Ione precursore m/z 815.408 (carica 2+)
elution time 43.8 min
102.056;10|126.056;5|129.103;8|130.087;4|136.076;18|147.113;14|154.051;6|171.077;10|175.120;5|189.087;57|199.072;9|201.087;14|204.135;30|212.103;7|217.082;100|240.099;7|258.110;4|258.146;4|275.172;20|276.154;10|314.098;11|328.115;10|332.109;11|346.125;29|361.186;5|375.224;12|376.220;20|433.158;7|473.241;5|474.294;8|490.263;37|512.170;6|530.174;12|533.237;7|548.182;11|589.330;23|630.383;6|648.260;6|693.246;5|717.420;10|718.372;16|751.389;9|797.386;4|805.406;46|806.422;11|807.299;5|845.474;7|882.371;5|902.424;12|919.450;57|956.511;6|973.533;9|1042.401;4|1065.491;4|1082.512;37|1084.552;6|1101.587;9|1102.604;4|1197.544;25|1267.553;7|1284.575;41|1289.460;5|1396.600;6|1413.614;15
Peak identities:
| m/z | ion |
|---|---|
| 102.056 | a1 |
| 129.103 | y1-H2O |
| 130.087 | y1-NH3 |
| 147.113 | y1 |
| 201.087 | b2 |
| 258.146 | y2-H2O |
| 276.154 | y2 |
| 375.224 | y3 |
| 474.294 | y4 |
| 630.383 | y6 |
| 717.420 | y7 |
| 845.474 | y8 |
| 956.511 | y9-NH3 |
| 973.533 | y9 |
| 1101.587 | y10 |
Top hit: EAAEQQQQSGVVVEK
Chance of being right: 90%
Modified residues: none
Intensity explained: 14%
Observed mass: 1628.801 Da
Order not fixed by the main ion series: E1-A2, A3-Q5, G10-V11
Likely also present: SEESDYNSEVNTAGK, charge 2, m/z 815.35; its peaks: y2 204.135, b2 217.082, y3 275.172, b3 346.125, y4 376.220, b4 433.158, y5 490.263, b5 548.182, y6 589.330, y7 718.372, y8 805.406, y9 919.450, y10 1082.512, y11 1197.544, y12 1284.575, y13 1413.614

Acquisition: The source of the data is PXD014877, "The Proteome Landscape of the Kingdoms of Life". Sample conditions: organism: Gallus gallus; fraction: high-pH fraction 7. Cleaved with trypsin. Instrument: Q Exactive; fragmentation: HCD.